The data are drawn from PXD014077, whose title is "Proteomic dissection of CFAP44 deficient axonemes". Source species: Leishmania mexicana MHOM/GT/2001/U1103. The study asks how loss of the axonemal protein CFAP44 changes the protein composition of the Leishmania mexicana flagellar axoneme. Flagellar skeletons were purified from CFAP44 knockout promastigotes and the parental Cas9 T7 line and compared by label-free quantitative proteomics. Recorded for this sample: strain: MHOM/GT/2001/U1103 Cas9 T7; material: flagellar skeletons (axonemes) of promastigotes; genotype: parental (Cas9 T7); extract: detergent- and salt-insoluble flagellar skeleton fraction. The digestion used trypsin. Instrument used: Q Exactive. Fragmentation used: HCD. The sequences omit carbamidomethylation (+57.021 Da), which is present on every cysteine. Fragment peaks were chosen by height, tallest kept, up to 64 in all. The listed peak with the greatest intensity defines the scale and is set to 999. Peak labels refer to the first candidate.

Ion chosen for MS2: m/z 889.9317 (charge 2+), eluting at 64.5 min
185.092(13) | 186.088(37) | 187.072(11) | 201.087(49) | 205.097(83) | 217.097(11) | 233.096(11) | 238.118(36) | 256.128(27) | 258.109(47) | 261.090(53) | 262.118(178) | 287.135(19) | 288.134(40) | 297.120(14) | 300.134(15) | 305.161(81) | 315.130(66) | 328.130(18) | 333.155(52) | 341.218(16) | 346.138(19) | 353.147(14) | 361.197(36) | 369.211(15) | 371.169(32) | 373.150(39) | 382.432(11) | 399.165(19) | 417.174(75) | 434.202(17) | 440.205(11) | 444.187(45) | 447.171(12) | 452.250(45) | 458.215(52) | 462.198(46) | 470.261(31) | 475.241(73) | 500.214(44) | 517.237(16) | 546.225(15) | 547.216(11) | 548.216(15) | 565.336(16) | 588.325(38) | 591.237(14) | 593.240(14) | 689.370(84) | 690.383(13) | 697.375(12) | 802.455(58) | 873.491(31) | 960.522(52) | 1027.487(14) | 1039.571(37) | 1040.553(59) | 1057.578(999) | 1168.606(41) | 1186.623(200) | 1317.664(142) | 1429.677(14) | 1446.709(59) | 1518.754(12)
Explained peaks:
185.09,int(PS)
186.09,int(GGA)
201.09,int(AE)
205.10,b2
233.10,int(EM-CO)
238.12,int(PSA-H2O)
256.13,int(PSA)
258.11,int(GAE)
261.09,int(EM)
262.12,b3
305.16,a4
315.13,int(GGAE)
333.16,b4
361.20,y2
369.21,int(PSAL)
434.20,a5
444.19,b5-H2O
458.22,y3-NH3
462.20,b5
470.26,int(PSALT)
475.24,y3
588.33,y4
593.24,b6
689.37,y5
802.46,y6
873.49,y7
960.52,y8
1039.57,y9-H2O
1040.55,y9-NH3
1057.58,y9
1168.61,y10-H2O
1186.62,y10
1317.66,y11
1429.68,y12-NH3
1446.71,y12
Proposed peptide: FGGAEMEPSALTINWR [high]
Molecular formula: C79H119N21O24S | Calculated monoisotopic mass: 1777.8458 Da | Mass error: +1.7 ppm | Cleavages seen: 13 of 15 | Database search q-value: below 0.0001 | From protein: Uncharacterized protein (LMXM_26_2250, E9AYK5) | Location: 55-70 | Species: Leishmania mexicana | Precursor neutral mass: 1777.849 Da | Order taken from the database: F1-G2, W15-R16